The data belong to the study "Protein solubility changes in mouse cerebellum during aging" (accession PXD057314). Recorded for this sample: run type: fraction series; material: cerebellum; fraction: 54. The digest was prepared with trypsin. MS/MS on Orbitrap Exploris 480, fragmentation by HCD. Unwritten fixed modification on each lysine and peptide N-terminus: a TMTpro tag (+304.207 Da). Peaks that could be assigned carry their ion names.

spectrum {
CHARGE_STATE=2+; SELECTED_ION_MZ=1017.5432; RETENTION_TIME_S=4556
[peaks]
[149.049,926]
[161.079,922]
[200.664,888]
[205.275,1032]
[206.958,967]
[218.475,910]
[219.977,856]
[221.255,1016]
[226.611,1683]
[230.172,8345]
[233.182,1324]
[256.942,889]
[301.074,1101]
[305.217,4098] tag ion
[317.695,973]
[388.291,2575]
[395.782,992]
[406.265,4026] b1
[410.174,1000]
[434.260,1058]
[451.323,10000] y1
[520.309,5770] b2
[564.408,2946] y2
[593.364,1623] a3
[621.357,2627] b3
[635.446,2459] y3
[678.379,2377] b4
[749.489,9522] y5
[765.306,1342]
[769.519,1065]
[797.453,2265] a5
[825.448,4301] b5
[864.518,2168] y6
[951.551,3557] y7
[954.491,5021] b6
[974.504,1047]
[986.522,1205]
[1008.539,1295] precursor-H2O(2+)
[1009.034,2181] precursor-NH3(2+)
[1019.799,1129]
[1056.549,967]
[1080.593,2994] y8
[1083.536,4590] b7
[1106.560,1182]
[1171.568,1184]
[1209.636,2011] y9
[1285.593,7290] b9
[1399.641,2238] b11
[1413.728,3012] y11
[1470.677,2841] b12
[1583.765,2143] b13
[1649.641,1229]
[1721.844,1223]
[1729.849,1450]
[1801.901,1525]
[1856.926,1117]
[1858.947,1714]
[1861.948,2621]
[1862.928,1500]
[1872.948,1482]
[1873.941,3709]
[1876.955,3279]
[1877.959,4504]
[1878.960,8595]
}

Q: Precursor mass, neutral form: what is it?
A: The neutral mass is 2033.072 Da, from (m/z − 1.00728) × 2.

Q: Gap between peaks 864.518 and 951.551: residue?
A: The observed gap, 87.033, agrees with the residue mass of serine (S), 87.032.

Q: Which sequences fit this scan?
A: TNTGFEESDGGALK, confident, 99%

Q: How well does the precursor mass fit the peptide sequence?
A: The expected m/z is 1017.5354, making the error +7.7 ppm.